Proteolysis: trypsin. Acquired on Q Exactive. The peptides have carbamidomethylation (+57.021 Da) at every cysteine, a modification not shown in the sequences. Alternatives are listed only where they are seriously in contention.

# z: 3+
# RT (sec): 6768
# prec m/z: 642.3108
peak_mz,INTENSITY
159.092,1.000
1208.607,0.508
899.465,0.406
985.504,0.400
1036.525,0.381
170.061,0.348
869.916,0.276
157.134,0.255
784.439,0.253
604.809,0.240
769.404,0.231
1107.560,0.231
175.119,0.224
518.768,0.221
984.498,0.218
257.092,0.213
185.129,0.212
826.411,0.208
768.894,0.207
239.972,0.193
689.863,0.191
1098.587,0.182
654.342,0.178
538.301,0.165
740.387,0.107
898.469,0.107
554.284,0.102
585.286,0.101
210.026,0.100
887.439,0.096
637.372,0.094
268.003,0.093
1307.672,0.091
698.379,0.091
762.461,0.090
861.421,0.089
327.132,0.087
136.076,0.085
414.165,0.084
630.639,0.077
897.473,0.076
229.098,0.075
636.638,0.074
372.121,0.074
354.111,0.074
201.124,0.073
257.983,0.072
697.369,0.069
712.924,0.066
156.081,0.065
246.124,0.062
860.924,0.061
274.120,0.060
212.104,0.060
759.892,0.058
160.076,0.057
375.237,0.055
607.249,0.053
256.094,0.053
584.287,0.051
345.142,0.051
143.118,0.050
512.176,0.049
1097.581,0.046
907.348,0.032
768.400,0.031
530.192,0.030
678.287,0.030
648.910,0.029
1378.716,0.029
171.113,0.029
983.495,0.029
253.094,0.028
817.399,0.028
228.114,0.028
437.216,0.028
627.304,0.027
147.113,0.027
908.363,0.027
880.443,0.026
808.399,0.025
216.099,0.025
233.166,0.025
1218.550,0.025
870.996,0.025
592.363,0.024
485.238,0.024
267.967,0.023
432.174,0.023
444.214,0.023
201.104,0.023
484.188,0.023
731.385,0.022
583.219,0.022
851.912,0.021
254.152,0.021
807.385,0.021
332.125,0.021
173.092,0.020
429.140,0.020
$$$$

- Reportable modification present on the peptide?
  Negative.

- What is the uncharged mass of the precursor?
  The m/z less the proton mass (1.00728), all multiplied by 3, is 1923.911 Da.

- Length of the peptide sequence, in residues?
  The peptide is 17 residues long.

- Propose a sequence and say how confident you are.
  WSDGTAVTAHDFVYSLR [confident]

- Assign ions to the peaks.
  y1 (175.119), y3 (375.237), y4 (538.301), y5 (637.372), y6 (784.439), y7 (899.465), y8 (1036.525), y8 2+ (518.768), y9 (1107.560), y9 2+ (554.284), y10 (1208.607), y10 2+ (604.809), y11 (1307.672), y11 2+ (654.342), y12 (1378.716), y12 2+ (689.863), y13 2+ (740.387), y14 2+ (768.894), y15 2+ (826.411), b2 (274.120), y13-H2O 2+ (731.385), y14-H2O 2+ (759.892), y15-H2O 2+ (817.399), y16-H2O 2+ (860.924), y16-NH3 2+ (861.421), a2 (246.124), precursor-NH3 3+ (636.638), internal AV-CO (143.118), internal AV (171.113), internal TA (173.092), internal VT (201.124), internal HD (253.094), internal DGTA (345.142), Imm-Y (136.076), Imm-W (159.092)
Likely co-fragmented peptide: ALISQALFFDR [z=2] - b2 (185.129), y3 (437.216), y4 (584.287), y5 (697.369), y8 (983.495)